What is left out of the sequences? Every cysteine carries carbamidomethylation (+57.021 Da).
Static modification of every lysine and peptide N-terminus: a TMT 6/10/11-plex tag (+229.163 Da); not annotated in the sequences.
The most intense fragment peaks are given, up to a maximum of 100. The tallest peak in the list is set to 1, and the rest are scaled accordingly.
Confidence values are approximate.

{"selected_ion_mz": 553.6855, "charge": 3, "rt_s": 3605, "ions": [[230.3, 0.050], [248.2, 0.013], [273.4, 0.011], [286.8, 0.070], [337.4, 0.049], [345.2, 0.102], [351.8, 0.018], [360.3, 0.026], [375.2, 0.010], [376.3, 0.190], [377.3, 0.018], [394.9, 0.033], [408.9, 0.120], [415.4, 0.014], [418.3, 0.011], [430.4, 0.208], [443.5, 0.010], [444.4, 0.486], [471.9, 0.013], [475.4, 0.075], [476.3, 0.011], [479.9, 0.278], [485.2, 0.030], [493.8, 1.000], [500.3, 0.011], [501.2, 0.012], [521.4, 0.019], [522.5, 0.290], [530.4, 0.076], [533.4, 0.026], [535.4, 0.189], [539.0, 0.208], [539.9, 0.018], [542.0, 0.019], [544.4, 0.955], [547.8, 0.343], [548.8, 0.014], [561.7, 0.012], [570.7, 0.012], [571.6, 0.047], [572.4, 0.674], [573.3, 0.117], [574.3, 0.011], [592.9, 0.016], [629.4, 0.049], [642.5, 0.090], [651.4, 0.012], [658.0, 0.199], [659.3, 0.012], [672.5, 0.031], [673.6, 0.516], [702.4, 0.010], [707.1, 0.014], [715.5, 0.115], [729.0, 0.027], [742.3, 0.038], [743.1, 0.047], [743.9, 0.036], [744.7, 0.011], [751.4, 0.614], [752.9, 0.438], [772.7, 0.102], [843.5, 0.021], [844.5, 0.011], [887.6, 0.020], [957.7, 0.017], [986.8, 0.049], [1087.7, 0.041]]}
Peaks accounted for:
  376.3 y1
  475.4 y2
  572.4 y3
  286.8 y3 2+
  673.6 y4
  337.4 y4 2+
  772.7 y5
  843.5 y6
  658.0 y8 2+
  345.2 b1
  408.9 b3 2+
  444.4 b4 2+
  986.8 b5
  493.8 b5 2+
  1087.7 b6
  544.4 b6 2+
  642.5 b8 2+
  535.4 b6-H2O 2+
  547.8 p-H2O 3+
  377.3 y1 isotope
  476.3 y2 isotope
  573.3 y3 isotope
  844.5 y6 isotope
Best match: DKNAVTPVK
Assignment confidence: very strong
Other contenders: none close
PTMs: only the fixed ones
Chemical formula: C66[13C]12H134N15[15N]3O20
Monoisotopic mass: 1658.0335 Da
Cleavages seen: 7 of 8
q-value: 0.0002
Neutral mass: 1658.035 Da
Residues the ladder does not order: K2-N3

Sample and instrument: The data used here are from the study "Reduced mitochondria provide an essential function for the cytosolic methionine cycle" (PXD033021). The sample material stems from Paratrimastix pyriformis. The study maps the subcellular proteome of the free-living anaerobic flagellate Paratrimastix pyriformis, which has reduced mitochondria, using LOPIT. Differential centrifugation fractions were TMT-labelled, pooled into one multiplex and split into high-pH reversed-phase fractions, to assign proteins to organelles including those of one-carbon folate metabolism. Sample conditions: material: cells; tmt channels: differential centrifugation subcellular fractions (LOPIT). The proteins had been digested by trypsin. The fragmentation method was CID, and the measurements were made on Orbitrap Fusion. Fragments were measured at unit resolution, so match them within 0.5 m/z.